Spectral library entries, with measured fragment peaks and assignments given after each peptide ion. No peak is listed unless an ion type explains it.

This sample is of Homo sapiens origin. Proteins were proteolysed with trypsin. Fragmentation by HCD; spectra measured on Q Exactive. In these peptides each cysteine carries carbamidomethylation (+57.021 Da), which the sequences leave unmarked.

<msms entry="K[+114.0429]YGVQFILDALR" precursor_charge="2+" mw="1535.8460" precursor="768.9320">
<mz>101.0717 120.0814 136.0763 175.1195 288.2038 359.2411 378.2144 406.2094 474.2697 587.3542 847.5063 975.5643 1131.6561</mz>
<relInt>12 100 41 20 8 18 9 8 7 8 12 15 29</relInt>
<ion>"Q immonium" "F immonium" "Y immonium" "y1" "y2" "y3" "a2" "b2" "y4" "y5" "y7" "y8" "y10"</ion>
</msms>
Match probability: 0.99

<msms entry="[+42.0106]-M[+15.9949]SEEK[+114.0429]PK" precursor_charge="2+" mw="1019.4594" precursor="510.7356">
<mz>102.0558 129.1028 130.0869 147.1131 162.0588 189.0873 190.0537 199.0717 213.0872 217.0824 226.1553 244.1661 259.0755 277.0857 340.1997 346.1260 354.1777 372.1887 388.1188 407.2097 478.7398 483.2221 486.3046 501.2332 588.2640 597.3373 615.3478 726.3820 744.3912 813.4140 831.4233</mz>
<relInt>2 12 2 6 17 8 100 4 4 10 9 35 5 6 4 5 5 13 3 5 8 2 16 3 14 7 18 3 8 3 50</relInt>
<ion>"E immonium" "y1-H2O" "y1-NH3" "y1" "a1" "int. SE-CO" "b1" "int. SE-H2O" "b2-CH4SO" "int. SE" "y2-H2O" "y2" "b2-H2O" "b2" "int. K[+114.0429]P" "int. SEE" "int. EK[+114.0429]-H2O" "int. EK[+114.0429]" "b3-H2O" "y6-H2O²⁺" "precursor-CH4SO²⁺" "int. EEK[+114.0429]-H2O" "y3" "int. EEK[+114.0429]" "int. SEEK[+114.0429]" "y4-H2O" "y4" "y5-H2O" "y5" "y6-H2O" "y6"</ion>
</msms>
Match probability: 0.99

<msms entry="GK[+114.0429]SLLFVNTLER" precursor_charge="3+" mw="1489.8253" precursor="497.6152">
<mz>102.0557 120.0814 175.1192 296.1976 300.1689 304.1623 314.2076 417.2462 500.2853 518.2953 613.3687 614.3269 615.3122 632.3384 713.3977 714.3796 731.4069 760.4384 878.4797</mz>
<relInt>7 100 38 6 7 12 12 17 8 21 14 17 20 57 6 9 18 15 7</relInt>
<ion>"E immonium" "F immonium" "y1" "int. SLL-H2O" "b2" "y2" "int. SLL" "y3" "b4" "y4" "b5" "y5-H2O" "y5-NH3" "y5" "y6-H2O" "y6-NH3" "y6" "b6" "y7"</ion>
</msms>
Match probability: 0.99